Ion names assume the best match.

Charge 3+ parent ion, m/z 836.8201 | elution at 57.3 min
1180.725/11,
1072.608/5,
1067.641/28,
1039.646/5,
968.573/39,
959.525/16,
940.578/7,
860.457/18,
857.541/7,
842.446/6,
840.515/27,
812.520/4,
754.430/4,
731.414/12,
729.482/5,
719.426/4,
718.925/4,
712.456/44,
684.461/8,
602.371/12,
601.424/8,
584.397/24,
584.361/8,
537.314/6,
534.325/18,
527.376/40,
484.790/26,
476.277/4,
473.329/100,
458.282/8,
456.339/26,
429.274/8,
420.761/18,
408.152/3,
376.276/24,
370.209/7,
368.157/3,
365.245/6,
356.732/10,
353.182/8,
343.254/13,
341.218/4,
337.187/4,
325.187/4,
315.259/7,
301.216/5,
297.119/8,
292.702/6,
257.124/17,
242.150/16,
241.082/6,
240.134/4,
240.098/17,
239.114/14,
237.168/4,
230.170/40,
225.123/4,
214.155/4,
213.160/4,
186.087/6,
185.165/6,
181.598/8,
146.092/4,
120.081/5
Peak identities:
185.165  int. VL-28
186.087  int. GQ
213.160  int. VL
214.155  int. LQ-28
230.170  tag ion
237.168  y2^2+
242.150  int. LQ
257.124  int. QQ
315.259  a1
341.218  int. QVL
343.254  b1
370.209  int. LQQ
376.276  y1
456.339  b2
473.329  y2
527.376  b3
584.361  y3-18
584.397  b4
602.371  y3
684.461  a5
712.456  b5
731.414  y4
812.520  a6
840.515  b6
842.446  y5-18
860.457  y5
940.578  a7
959.525  y6
968.573  b7
1039.646  a8
1067.641  b8
1072.608  y7
1180.725  b9
Proposed sequence: (tmt)-LLAGQQQVLQQLVEEEPK(tmt) - 99%
Modified residues: a TMT 6/10/11-plex tag on the N-terminus and a TMT 6/10/11-plex tag on K18; Elemental formula: C106[13C]8H192N26[15N]2O34; Theoretical neutral mass: 2507.4365 Da; Share of listed intensity explained: 71%; Order not shown by the fragments: none

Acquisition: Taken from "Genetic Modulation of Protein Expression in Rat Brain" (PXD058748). The sample material stems from Rattus norvegicus. Digestion enzyme: trypsin. Fragment spectra were generated by HCD and measured on Orbitrap Fusion.